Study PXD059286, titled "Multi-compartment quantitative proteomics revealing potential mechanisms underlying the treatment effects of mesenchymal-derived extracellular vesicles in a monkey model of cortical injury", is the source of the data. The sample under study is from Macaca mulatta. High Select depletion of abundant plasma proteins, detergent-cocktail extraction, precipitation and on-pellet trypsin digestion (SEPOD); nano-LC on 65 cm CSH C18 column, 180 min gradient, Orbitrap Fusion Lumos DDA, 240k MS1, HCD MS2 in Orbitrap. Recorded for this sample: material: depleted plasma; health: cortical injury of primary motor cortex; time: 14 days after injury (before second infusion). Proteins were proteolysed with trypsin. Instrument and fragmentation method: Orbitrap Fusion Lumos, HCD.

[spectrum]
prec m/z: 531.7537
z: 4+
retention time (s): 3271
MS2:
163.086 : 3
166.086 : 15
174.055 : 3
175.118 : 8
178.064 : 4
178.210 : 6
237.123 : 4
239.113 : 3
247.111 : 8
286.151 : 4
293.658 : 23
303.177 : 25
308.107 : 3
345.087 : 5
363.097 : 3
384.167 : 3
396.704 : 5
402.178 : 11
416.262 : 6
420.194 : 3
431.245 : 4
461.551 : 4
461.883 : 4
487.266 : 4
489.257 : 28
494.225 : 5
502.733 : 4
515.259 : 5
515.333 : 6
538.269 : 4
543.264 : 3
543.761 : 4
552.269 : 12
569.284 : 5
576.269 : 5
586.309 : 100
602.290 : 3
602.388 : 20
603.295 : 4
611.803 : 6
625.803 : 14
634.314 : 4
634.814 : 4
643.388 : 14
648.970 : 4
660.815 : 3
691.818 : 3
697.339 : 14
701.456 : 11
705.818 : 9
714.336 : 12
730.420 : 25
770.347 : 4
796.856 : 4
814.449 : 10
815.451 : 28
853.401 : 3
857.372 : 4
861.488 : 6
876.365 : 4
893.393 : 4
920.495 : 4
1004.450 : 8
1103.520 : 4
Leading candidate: YTHLSC(+57.02)NKVFC(+57.02)QPWQR
Probability: 99%
Other candidates: n/a
Mods: carbamidomethylation on C6 and carbamidomethylation on C11 | Elemental formula: C94H138N28O25S2 | Mass error: +1.3 ppm | Backbone bonds with an ion: 12 of 15 | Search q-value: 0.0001 | Neutral mass: 2122.986 Da
Assignments:
y1+	175.118
a2+	237.123
int(TH)	239.113
b2-H2O+	247.111
y2-NH3+	286.151
y4++	293.658
y2+	303.177
int(FC(+57.02))	308.107
b3-H2O+	384.167
b3+	402.178
a4+	487.266
y3+	489.257
b8-NH3++	494.225
b8++	502.733
b4+	515.259
b9-H2O++	543.264
b9-NH3++	543.761
b9++	552.269
y4-NH3+	569.284
y4+	586.309
b5+	602.290
b10++	625.803
y5-NH3+	697.339
b11++	705.818
y12-NH3++	796.856
y13-NH3++	853.401
y6-NH3+	857.372
b7+	876.365
b8+	1004.450
b9+	1103.520